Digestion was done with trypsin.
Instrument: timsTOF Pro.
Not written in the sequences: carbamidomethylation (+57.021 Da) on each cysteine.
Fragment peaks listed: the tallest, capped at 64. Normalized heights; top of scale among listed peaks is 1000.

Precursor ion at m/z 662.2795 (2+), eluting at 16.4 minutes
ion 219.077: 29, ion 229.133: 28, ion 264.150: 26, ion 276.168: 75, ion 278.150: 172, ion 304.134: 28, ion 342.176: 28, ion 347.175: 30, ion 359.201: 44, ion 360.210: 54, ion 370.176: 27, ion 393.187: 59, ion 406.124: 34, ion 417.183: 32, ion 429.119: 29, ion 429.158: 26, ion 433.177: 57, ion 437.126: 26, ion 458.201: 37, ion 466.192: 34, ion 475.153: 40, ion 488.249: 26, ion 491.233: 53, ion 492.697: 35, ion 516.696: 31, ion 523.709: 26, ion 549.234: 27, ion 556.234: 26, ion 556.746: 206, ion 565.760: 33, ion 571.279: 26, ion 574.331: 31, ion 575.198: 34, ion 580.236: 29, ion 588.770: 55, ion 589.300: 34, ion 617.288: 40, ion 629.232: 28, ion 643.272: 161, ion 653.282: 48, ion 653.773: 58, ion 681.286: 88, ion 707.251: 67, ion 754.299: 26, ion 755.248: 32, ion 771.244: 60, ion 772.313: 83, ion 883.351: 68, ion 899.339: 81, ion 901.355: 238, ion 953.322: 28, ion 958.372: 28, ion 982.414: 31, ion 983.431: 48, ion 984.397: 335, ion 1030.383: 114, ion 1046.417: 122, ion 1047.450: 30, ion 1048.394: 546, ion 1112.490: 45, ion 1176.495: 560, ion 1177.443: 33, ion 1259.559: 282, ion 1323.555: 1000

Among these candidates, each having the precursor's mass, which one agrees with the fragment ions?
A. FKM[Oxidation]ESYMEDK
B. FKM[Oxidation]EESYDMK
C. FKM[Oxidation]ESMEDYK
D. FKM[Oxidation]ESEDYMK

Select B (FKM[Oxidation]EESYDMK). Matched b and y ions: 6 for A, 14 for B, 6 for C and 11 for D.

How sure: 0.99
Peaks accounted for: 1323.555 -> parent, 1176.495 -> y9, 1048.394 -> y8, 984.397 -> y8-CH4SO, 901.355 -> y7, 278.150 -> y2, 643.272 -> y5, 1046.417 -> b8, 1030.383 -> y8-H2O, 681.286 -> b5, 772.313 -> y6, 276.168 -> b2, 883.351 -> y7-H2O, 393.187 -> y3, 653.773 -> parent-NH3++, 653.282 -> parent-H2O++, 1112.490 -> y9-CH4SO, 617.288 -> b5-CH4SO, 406.124 -> internal M[Oxidation]EE, 466.192 -> b7++, 1177.443 -> b9, 982.414 -> b8-CH4SO, 580.236 -> b9-H2O++, 488.249 -> b4-CH4SO, 523.709 -> b8++, 754.299 -> y6-H2O, 556.234 -> y4